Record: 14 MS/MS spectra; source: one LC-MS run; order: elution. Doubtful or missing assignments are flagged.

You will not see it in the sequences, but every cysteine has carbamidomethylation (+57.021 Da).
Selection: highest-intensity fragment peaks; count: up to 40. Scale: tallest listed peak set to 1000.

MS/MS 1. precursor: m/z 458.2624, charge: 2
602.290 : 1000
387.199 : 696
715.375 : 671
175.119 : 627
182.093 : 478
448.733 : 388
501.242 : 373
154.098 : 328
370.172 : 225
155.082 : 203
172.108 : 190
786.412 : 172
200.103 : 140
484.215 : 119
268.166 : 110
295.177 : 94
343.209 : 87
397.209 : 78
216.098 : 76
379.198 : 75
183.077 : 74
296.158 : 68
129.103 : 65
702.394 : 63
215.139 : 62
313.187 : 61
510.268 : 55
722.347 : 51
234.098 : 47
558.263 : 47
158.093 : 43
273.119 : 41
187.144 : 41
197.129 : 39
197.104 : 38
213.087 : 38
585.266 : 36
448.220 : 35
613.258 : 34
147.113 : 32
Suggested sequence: GRPAYVPR (highly likely, 90%)
Modified residues: none; Error: +1.8 ppm; Explained intensity: 11%; Cleavages seen: 2 of 7; Precursor neutral mass: 914.510 Da
Peak assignments: {"y1-NH3": 158.093, "y1": 175.119, "b2-NH3": 197.104, "y6": 702.394}
Apparently also in the isolation window: QAITNPDR (2+), giving b2 200.103, b3 313.187, y3 387.199, y4 501.242, y5 602.290, y6 715.375, y7 786.412

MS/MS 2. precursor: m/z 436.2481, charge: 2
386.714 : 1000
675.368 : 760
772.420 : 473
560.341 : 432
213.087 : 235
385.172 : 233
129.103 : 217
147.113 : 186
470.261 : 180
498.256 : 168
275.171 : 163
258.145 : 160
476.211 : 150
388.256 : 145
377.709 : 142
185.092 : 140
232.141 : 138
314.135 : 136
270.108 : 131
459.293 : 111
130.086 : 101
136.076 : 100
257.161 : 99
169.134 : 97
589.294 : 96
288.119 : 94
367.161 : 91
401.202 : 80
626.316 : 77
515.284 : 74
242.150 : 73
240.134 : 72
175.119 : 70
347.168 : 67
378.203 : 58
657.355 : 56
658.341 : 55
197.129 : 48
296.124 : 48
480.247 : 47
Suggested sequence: VPDTALQK (almost certain, 99%)
Modified residues: none; Error: +0.6 ppm; Explained intensity: 84%; Cleavages seen: 7 of 7; From protein: N-terminal methylation protein (Moth_1551, Q2RI79); Precursor neutral mass: 870.482 Da
Peak assignments: {"y1-H2O": 129.103, "y1-NH3": 130.086, "y1": 147.113, "a2": 169.134, "int(PD-CO)": 185.092, "b2": 197.129, "int(PD)": 213.087, "int(LQ)": 242.150, "y2-H2O": 257.161, "y2-NH3": 258.145, "int(DTA-H2O)": 270.108, "y2": 275.171, "int(DTA)": 288.119, "int(PDT-H2O)": 296.124, "int(PDT)": 314.135, "y7-H2O^2+": 377.709, "y7-NH3^2+": 378.203, "int(PDTA)": 385.172, "y7^2+": 386.714, "y3": 388.256, "int(DTAL)": 401.202, "y4": 459.293, "int(PDTAL)": 498.256, "y5": 560.341, "int(PDTALQ)": 626.316, "y6-H2O": 657.355, "y6-NH3": 658.341, "y6": 675.368, "y7": 772.420}

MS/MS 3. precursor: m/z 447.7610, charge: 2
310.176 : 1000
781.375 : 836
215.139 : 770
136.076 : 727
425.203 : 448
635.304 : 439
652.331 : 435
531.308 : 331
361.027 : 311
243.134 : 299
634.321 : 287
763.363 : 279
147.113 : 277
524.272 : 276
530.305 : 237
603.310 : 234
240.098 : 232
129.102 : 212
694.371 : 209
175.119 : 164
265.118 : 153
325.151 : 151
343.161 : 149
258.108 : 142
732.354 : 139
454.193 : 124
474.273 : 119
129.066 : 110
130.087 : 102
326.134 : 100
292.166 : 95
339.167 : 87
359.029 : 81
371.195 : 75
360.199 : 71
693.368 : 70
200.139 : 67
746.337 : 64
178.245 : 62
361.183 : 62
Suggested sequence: IAIIDHGR (about even, 55%); or KISSSPFK with an M+1 precursor (less likely, 15%)
More than one sequence is compatible with the scan.
Precursor neutral mass: 893.507 Da
Peak assignments (first sequence): {"y1": 175.119, "y6-NH3": 693.368}
Apparently also in the isolation window: IEQVDYK (2+), giving y1 147.113, b2 243.134, y2 310.176, b3 371.195, y3 425.203, y4 524.272, y5 652.331, y6 781.375

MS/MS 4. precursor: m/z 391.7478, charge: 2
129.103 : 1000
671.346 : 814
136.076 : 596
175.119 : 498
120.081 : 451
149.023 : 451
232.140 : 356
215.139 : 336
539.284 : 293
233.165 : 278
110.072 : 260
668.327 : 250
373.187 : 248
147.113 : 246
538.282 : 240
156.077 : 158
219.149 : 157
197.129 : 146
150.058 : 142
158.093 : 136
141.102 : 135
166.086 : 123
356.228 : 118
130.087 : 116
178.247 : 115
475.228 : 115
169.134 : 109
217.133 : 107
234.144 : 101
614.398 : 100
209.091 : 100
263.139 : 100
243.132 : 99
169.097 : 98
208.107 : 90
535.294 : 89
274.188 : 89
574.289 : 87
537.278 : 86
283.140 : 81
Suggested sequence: QPGILVR (highly likely, 90%)
Modified residues: none; Error: +0.0 ppm; Explained intensity: 11%; Cleavages seen: 3 of 6; From protein: Helicase-like protein (Moth_0640, Q2RKS1); Precursor neutral mass: 781.481 Da
Peak assignments: {"y1-NH3": 158.093, "y1": 175.119, "b2-H2O": 208.107, "b2-NH3": 209.091, "y2": 274.188, "b3": 283.140}

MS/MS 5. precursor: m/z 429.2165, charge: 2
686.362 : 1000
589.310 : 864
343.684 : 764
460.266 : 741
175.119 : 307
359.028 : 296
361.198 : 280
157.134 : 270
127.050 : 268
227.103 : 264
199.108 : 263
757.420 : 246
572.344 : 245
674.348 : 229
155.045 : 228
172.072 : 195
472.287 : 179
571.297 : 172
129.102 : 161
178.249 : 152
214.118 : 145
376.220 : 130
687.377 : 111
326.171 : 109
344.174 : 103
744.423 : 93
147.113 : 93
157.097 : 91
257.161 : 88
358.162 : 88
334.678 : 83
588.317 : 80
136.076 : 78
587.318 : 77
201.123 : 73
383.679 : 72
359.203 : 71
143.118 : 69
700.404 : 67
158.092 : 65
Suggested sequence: GNPEVWR (almost certain, 99%)
Modified residues: none; Error: -0.8 ppm; Explained intensity: 61%; Cleavages seen: 5 of 6; Precursor neutral mass: 856.418 Da
Peak assignments: {"b2-NH3": 155.045, "y1-NH3": 158.092, "b2": 172.072, "y1": 175.119, "int(PE-CO)": 199.108, "int(PE)": 227.103, "int(PEV)": 326.171, "y5-H2O^2+": 334.678, "y5^2+": 343.684, "y2-NH3": 344.174, "y2": 361.198, "y3": 460.266, "y4-H2O": 571.297, "y4": 589.310, "y5": 686.362}
Apparently also in the isolation window: ALSDLPSR (2+), giving y3 359.203, y4 472.287, y5 587.318, y6 674.348

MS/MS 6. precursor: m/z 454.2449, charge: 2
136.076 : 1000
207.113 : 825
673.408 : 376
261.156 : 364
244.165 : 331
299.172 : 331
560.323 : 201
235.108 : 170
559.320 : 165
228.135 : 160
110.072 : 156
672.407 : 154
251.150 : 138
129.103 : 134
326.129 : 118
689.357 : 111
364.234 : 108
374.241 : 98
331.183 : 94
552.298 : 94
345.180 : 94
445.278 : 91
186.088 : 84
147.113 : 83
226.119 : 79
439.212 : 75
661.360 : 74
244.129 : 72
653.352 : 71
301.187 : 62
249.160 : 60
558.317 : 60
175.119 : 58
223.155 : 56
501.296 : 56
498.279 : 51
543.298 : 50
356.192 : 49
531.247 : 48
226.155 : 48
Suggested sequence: MGHLLHIS (highly likely, 90%)
Modified residues: none; Error: +0.8 ppm; Explained intensity: 12%; Cleavages seen: 4 of 7; Precursor neutral mass: 906.475 Da
Peak assignments: {"Imm-H": 110.072, "b3": 326.129, "b6^2+": 345.180, "y3": 356.192, "b4": 439.212, "b5": 552.298, "a6": 661.360, "b6": 689.357}
Apparently also in the isolation window: AYLNAINK (2+), giving y1 147.113, b2 235.108, y2 261.156, y3 374.241, y4 445.278, y5 559.320, y6 672.407

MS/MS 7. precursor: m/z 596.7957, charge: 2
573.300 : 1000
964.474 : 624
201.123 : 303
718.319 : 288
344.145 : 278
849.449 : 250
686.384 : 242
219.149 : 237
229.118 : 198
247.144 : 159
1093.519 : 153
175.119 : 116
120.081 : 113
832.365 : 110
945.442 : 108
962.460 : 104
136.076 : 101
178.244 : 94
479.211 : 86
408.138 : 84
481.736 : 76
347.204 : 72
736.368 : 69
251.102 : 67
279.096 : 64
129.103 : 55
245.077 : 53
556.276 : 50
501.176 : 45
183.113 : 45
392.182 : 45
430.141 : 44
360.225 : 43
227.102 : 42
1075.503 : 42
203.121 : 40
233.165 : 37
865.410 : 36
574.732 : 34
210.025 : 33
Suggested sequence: VEDYLPEATR (almost certain, 99%)
Modified residues: none; Error: -0.3 ppm; Explained intensity: 67%; Cleavages seen: 7 of 9; From protein: Probable glycine dehydrogenase (decarboxylating) subunit 2 (gcvPB, Q2RH49); Precursor neutral mass: 1191.577 Da
Peak assignments: {"Imm-Y": 136.076, "y1": 175.119, "a2": 201.123, "int(PE)": 227.102, "b2": 229.118, "int(ED)": 245.077, "int(DY-CO)": 251.102, "int(DY)": 279.096, "b3": 344.145, "y3": 347.204, "int(DYL)": 392.182, "int(EDY)": 408.138, "y5-NH3": 556.276, "y5": 573.300, "y6": 686.384, "y7": 849.449, "y8": 964.474, "y9-H2O": 1075.503, "y9": 1093.519}

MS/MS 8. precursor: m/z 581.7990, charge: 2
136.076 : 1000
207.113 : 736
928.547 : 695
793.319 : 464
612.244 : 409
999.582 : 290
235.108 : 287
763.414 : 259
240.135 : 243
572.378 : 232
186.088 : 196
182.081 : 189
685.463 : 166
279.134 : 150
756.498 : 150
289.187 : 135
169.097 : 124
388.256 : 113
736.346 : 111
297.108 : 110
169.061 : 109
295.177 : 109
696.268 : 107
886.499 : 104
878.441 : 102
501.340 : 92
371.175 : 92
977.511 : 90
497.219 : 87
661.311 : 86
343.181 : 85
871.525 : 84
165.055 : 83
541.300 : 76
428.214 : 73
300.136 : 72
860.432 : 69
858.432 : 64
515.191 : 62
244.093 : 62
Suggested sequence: GQVDPYWLGK (highly likely, 90%)
Modified residues: none; Error: +1.4 ppm; Explained intensity: 24%; Cleavages seen: 3 of 9; Precursor neutral mass: 1161.583 Da
Peak assignments: {"Imm-Y": 136.076, "b2-NH3": 169.061, "b2": 186.088, "y6": 763.414, "y7-H2O": 860.432, "y7": 878.441, "y8": 977.511}
Apparently also in the isolation window: YAGDALALVAAK (2+), giving b2 235.108, y3 289.187, y4 388.256, y5 501.340, y6 572.378, y7 685.463, y8 756.498, y9 871.525, y10 928.547, y11 999.582

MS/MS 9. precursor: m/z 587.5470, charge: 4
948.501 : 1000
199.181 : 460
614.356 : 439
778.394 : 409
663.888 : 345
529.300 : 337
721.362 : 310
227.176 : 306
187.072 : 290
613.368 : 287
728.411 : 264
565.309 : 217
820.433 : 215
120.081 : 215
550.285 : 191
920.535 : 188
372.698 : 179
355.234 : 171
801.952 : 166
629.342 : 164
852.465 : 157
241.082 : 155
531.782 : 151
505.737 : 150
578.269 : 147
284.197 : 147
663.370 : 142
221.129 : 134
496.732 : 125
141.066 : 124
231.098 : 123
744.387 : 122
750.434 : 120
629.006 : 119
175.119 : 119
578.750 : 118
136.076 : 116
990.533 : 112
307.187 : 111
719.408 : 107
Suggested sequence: EEGEQATFEVGIHGLHPELVR (almost certain, 99%)
Modified residues: none; Error: -0.7 ppm; Explained intensity: 36%; Cleavages seen: 10 of 20; Precursor neutral mass: 2346.159 Da
Peak assignments: {"Imm-F": 120.081, "y1": 175.119, "a2": 231.098, "b2-H2O": 241.082, "y5^2+": 307.187, "y9^2+": 529.300, "y5": 613.368, "y11^2+": 614.356, "y12^2+": 663.888, "y13-H2O^2+": 719.408, "y13^2+": 728.411, "y6": 750.434, "y14^2+": 801.952, "y15^2+": 852.465, "y8": 920.535}

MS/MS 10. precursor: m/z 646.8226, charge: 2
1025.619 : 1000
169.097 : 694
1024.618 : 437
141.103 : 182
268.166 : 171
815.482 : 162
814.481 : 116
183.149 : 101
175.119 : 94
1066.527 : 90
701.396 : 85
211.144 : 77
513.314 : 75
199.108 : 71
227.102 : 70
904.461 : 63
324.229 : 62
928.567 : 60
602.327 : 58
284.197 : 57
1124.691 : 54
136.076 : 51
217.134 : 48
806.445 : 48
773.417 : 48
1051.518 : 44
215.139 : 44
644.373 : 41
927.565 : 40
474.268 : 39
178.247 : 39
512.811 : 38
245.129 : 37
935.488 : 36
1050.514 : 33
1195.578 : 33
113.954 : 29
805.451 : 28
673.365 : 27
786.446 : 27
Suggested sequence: GSPFMEGVEALR (highly likely, 90%)
Modified residues: none; Error: +5.9 ppm; Explained intensity: 6%; Cleavages seen: 5 of 11; From protein: AAA domain-containing protein (Moth_0331, Q2RLM4); Precursor neutral mass: 1291.631 Da
Peak assignments: {"y1": 175.119, "y6": 644.373, "y7": 773.417, "y8": 904.461, "y9": 1051.518}

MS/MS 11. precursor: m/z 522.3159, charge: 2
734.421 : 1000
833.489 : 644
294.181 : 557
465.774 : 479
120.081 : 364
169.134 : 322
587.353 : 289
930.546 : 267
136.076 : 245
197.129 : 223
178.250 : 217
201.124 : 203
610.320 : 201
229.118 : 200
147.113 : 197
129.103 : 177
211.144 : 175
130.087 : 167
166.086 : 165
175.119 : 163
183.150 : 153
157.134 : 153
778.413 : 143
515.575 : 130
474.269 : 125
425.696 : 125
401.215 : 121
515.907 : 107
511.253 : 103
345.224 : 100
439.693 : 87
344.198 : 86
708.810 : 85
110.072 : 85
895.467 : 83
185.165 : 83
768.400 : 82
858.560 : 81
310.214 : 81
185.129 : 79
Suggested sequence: LPVFLEGLR (almost certain, 99%)
Modified residues: none; Error: -0.3 ppm; Explained intensity: 60%; Cleavages seen: 7 of 8; Precursor neutral mass: 1042.617 Da
Peak assignments: {"Imm-F": 120.081, "int(PV-CO)": 169.134, "y1": 175.119, "a2": 183.150, "int(PV)": 197.129, "b2": 211.144, "y5^2+": 294.181, "b3": 310.214, "int(PVF)": 344.198, "y3": 345.224, "y8^2+": 465.774, "y4": 474.269, "y5": 587.353, "y6": 734.421, "y7": 833.489, "y8": 930.546}

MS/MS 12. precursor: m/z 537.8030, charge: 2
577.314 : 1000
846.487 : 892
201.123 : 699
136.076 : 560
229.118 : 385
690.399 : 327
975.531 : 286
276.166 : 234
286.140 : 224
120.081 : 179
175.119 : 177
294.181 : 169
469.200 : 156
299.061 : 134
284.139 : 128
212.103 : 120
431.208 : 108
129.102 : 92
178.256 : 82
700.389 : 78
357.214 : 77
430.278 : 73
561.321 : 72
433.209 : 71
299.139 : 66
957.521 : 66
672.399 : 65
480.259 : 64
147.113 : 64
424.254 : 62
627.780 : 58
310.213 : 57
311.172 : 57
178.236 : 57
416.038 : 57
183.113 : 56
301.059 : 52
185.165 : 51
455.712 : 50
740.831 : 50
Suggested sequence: VEGVLPWFK (almost certain, 99%)
Modified residues: none; Error: +0.4 ppm; Explained intensity: 65%; Cleavages seen: 8 of 8; Precursor neutral mass: 1073.591 Da
Peak assignments: {"Imm-F": 120.081, "y1-H2O": 129.102, "y1": 147.113, "a2": 201.123, "b2": 229.118, "int(PW)": 284.139, "b3": 286.140, "y2": 294.181, "int(VLP)": 310.213, "int(PWF)": 431.208, "y3": 480.259, "y4": 577.314, "y5": 690.399, "y7": 846.487, "y8-H2O": 957.521, "y8": 975.531}

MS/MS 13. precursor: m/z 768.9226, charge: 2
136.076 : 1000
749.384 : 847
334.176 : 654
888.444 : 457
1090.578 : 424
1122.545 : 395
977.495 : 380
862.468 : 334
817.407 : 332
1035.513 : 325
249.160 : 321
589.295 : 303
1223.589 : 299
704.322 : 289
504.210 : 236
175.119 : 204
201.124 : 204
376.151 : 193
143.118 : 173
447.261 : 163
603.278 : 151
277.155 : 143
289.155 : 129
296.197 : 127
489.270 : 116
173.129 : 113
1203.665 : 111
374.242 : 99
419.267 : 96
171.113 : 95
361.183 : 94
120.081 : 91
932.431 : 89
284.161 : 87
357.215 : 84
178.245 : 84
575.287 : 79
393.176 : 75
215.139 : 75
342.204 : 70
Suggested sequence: GIYILDLPYDQVK (almost certain, 99%)
Modified residues: none; Error: +4.6 ppm; Explained intensity: 60%; Cleavages seen: 8 of 12; Precursor neutral mass: 1535.831 Da
Peak assignments: {"Imm-Y": 136.076, "a2": 143.118, "b2": 171.113, "int(IY-CO)": 249.160, "int(IY)": 277.155, "b3": 334.176, "int(ILD)": 342.204, "y3-NH3": 357.215, "y3": 374.242, "int(PYD)": 376.151, "a4": 419.267, "b4": 447.261, "y4": 489.270, "int(PYDQ)": 504.210, "int(PYDQV)": 603.278, "y6": 749.384, "y7": 862.468, "y8": 977.495, "y9": 1090.578, "y10": 1203.665}
Apparently also in the isolation window: LSLTSFAIDVEADR (2+), giving y1 175.119, b2 201.124, y3 361.183, y5 589.295, y6 704.322, y7 817.407, y8 888.444, y9 1035.513, y10 1122.545, y11 1223.589

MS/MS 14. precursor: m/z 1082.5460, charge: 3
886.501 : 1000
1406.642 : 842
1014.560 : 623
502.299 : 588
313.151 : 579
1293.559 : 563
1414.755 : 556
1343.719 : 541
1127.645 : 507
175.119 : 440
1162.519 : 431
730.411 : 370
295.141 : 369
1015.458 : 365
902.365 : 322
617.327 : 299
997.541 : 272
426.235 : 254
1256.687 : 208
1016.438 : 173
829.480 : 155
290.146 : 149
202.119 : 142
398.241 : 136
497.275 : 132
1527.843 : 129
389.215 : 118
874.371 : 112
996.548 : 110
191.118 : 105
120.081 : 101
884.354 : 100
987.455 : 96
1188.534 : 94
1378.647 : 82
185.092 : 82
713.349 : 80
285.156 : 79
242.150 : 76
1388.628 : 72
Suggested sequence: AFTQDDSHIFMLPSQIASEIQGVIDLVDR (almost certain, 99%)
Modified residues: none; Error: +2.7 ppm; Explained intensity: 96%; Cleavages seen: 19 of 28; Precursor neutral mass: 3244.616 Da
Peak assignments: {"Imm-F": 120.081, "y1": 175.119, "int(PS)": 185.092, "a2": 191.118, "int(QI)": 242.150, "int(QGV)": 285.156, "y2": 290.146, "int(PSQ-H2O)": 295.141, "int(PSQ)": 313.151, "y3": 389.215, "int(IQGV)": 398.241, "int(LPSQ)": 426.235, "int(PSQIA)": 497.275, "y4": 502.299, "y5": 617.327, "y6": 730.411, "y7": 829.480, "a8": 874.371, "b8-H2O": 884.354, "y8": 886.501, "b8": 902.365, "a9": 987.455, "y9-H2O": 996.548, "y9-NH3": 997.541, "y9": 1014.560, "b9": 1015.458, "y10": 1127.645, "b10": 1162.519, "y11": 1256.687, "b11": 1293.559, "y12": 1343.719, "a12": 1378.647, "b12-H2O": 1388.628, "b12": 1406.642, "y13": 1414.755, "y14": 1527.843}

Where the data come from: The biological source of the sample is Moorella thermoacetica ATCC 39073. Recorded for this sample: strain: ATCC 39073. The peptides result from digestion with trypsin. Acquired on Orbitrap Fusion Lumos with HCD.